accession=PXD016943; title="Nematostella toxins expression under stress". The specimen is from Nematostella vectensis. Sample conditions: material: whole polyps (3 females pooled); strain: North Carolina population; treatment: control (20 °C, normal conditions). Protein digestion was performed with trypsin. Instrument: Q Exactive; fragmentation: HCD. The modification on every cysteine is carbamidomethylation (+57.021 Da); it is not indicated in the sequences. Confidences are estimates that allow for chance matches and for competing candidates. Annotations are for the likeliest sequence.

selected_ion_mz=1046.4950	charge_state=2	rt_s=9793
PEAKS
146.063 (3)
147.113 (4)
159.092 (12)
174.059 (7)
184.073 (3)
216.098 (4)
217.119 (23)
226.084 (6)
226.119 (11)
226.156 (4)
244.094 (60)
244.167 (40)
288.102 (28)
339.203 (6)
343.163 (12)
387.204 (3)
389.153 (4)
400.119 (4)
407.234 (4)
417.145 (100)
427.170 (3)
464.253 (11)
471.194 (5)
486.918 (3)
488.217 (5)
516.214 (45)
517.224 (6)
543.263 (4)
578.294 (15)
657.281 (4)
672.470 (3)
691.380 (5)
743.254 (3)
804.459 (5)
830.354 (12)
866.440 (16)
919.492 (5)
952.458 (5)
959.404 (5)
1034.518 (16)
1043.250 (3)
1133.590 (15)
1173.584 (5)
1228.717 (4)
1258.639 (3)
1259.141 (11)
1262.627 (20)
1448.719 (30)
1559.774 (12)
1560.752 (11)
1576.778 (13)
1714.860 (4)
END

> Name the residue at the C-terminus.
K = lysine.

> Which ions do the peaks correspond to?
b_3 (417.145), internal NE (244.094), b_4 (516.214), y_2 (244.167), y_12 (1448.719), b_2 (288.102), y_11 (1262.627), y_9 (1034.518), y_10 (1133.590), y_5 (578.294), y_13 (1576.778), internal NEV (343.163), b_6 (830.354), immonium W (159.092), y_4 (464.253), b_1 (174.059), internal NE-H2O (226.084), y_7 (804.459), y_8 (919.492), y_6 (691.380), a_4 (488.217), b_7 (959.404), y_3 (407.234), y_2-H2O (226.156), a_3 (389.153), internal NE-CO (216.098), b_3-NH3 (400.119), y_1 (147.113), a_1 (146.063)

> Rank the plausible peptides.
[+42.0106]-MNEVQWEVDDLLNGYPK
Probability: 0.99

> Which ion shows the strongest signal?
The peak at m/z 417.145 is b_3: the first 3 residues (MNE), charge 1+.

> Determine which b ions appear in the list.
b1, b2, b3, b4, b6 and b7.